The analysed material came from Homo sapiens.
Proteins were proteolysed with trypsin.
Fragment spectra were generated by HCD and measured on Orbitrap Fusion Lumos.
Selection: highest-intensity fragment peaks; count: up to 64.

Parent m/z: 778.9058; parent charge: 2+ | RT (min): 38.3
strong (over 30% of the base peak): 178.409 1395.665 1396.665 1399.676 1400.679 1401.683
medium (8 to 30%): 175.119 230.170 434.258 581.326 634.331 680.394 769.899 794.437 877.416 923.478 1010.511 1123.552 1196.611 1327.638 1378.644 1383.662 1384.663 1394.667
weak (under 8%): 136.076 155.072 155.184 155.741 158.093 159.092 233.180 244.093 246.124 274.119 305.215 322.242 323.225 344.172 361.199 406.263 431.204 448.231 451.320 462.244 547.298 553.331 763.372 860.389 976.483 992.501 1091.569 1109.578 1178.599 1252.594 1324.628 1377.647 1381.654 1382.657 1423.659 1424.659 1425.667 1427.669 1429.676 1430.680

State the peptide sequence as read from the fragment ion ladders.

The precursor ion (m/z 778.9058, charge 2+) has a neutral mass of 1555.797 Da.

Take water plus a proton (19.018) as the start and read the y series from the C-terminus:
y1 175.119: +156.101 = R
y2 361.199: +186.080 = W
y3 448.231: +87.032 = S
y4 547.298: +99.067 = V
y5 634.331: +87.033 = S
y6 763.372: +129.041 = E
y7 877.416: +114.044 = N
y8 976.483: +99.067 = V
y9 1123.552: +147.069 = F
Going from the last y ion to the whole peptide (MH+): 433.25 = E with the terminal +304.21

For the b series, read from the N-terminus and start from a proton (1.007):
b1 434.258: +433.251 = E with the terminal +304.21
b2 581.326: +147.068 = F
b3 680.394: +99.068 = V
b4 794.437: +114.043 = N
b5 923.478: +129.041 = E
b6 1010.511: +87.033 = S
b7 1109.578: +99.067 = V
b8 1196.611: +87.033 = S
Difference between MH+ less water and the last b ion: 342.18 = possibly R + W

matched_peptide = (+304.21)-EFVNESVSWR; calculated_mass = 1555.796 Da.

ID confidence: 99%
Matched peaks:
  175.119 y1 +R
  361.199 y2 +W
  448.231 y3 +S
  547.298 y4 +V
  634.331 y5 +S
  763.372 y6 +E
  877.416 y7 +N
  976.483 y8 +V
  1123.552 y9 +F
  434.258 b1 +(+304.21)-E
  581.326 b2 +F
  680.394 b3 +V
  794.437 b4 +N
  923.478 b5 +E
  1010.511 b6 +S
  1109.578 b7 +V
  1196.611 b8 +S
  158.093 y1-NH3
  344.172 y2-NH3
  431.204 y3-NH3
  860.389 y7-NH3
  992.501 b6-H2O
  1091.569 b7-H2O
  1178.599 b8-H2O
  406.263 a1
  553.331 a2
  769.899 prec-H2O 2+
  159.092 W immonium
  305.215 whole tag